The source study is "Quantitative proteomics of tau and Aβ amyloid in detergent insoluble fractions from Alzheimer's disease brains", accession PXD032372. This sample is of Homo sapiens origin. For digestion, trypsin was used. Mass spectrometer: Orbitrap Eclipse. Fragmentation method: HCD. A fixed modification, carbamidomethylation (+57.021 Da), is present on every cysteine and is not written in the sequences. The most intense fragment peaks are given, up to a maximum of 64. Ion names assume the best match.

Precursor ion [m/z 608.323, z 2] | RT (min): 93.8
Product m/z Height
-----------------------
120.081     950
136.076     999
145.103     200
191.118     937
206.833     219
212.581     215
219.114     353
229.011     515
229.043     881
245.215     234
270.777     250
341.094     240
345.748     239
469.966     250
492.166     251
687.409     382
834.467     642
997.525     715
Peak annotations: 136.076 immonium Y, 120.081 immonium F, 191.118 a2, 997.525 y8, 834.467 y7, 687.409 y6, 219.114 b2
Leading candidate: AFYFENLLAK (0.80)
Observed mass: 1214.631 Da